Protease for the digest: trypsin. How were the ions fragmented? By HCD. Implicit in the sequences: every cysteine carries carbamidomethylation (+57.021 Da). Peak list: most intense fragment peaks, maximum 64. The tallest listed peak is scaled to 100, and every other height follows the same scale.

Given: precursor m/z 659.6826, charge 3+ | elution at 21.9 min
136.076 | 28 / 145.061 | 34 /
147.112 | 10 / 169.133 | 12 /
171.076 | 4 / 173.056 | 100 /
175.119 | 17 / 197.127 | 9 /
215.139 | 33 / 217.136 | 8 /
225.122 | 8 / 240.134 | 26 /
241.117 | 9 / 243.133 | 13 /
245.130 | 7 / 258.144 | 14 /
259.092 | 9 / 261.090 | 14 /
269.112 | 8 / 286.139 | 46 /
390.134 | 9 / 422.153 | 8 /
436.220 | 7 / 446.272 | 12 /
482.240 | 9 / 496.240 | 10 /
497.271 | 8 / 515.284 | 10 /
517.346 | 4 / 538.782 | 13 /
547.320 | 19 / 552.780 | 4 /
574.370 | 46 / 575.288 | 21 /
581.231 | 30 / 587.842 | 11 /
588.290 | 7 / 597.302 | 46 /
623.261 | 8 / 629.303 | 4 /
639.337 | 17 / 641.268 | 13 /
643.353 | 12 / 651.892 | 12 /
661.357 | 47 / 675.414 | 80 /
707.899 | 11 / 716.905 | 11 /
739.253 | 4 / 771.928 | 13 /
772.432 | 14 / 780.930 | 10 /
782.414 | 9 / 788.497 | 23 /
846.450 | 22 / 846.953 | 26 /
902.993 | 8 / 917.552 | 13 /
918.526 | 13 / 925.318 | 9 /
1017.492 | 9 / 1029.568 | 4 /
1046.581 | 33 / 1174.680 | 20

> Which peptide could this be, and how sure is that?
(carb)-ELMEEKKEEITGTLRK
Confidence: 99%

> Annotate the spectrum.
147.11 y1
517.35 y4
574.37 y5
675.41 y6
788.50 y7
917.55 y8
1046.58 y9
1174.68 y10
587.84 y10(2+)
651.89 y11(2+)
780.93 y13(2+)
846.45 y14(2+)
902.99 y15(2+)
173.06 b1
286.14 b2
1029.57 y9-NH3
515.28 y9-NH3(2+)
707.90 y12-NH3(2+)
771.93 y13-H2O(2+)
145.06 a1
258.14 a2
197.13 IT-H2O internal
215.14 IT internal
217.14 LM-CO internal
225.12 EI-H2O internal
243.13 EI internal
245.13 LM internal
259.09 EE internal
261.09 ME internal
390.13 MEE internal
772.43 y13-H2O(2+) isotope
846.95 y14(2+) isotope

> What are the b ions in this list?
b1 and b2.

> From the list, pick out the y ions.
y1, y4, y5, y6, y7, y8, y9, y10, y11, y13, y14 and y15.